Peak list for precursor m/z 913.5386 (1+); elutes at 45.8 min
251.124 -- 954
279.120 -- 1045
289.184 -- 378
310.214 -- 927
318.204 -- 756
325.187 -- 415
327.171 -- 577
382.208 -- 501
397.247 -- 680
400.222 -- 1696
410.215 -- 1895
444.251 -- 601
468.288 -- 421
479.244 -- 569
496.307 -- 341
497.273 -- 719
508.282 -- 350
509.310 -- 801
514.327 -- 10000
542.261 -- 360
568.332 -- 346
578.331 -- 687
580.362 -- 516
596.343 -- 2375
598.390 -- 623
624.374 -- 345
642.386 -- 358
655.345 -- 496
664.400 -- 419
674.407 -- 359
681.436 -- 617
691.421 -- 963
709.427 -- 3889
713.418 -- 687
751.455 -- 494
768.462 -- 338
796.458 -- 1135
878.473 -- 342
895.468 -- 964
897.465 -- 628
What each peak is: y3 +LSV = 318.20, y5 +PV = 514.33, y6 +Q = 642.39, y7 +A = 713.42, b4 = 400.22, b5 +P = 497.27, b6 +V = 596.34, b7 +L = 709.43, b8 +S = 796.46, y6-H2O = 624.37, b4-H2O = 382.21, b6-H2O = 578.33, b7-H2O = 691.42, a7 = 681.44, a8 = 768.46, int PVL = 310.21, int QPV = 325.19, int PVLS = 397.25
Proposed peptides:
- TVAQPVLSV	confident
Mods: none
Formula: C41H72N10O13
Calculated mass: 912.5280 Da
Precursor error: +3.6 ppm
Intensity explained: 67%
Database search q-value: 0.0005
Source protein: Proton-coupled zinc antiporter SLC30A2 (SLC30A2, Q9BRI3)
Location: 312-320
Order not shown by the fragments: T1-V2

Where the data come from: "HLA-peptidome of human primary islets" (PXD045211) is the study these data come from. The origin of the sample is Homo sapiens. Conditions of this sample: material: pancreatic islets; clinical group: non-diabetic donor; treatment: none (untreated); extract: HLA class I-bound peptides (W6/32 immunoprecipitation). No protease digestion was performed before the peptides were measured. Acquisition instrument: timsTOF SCP.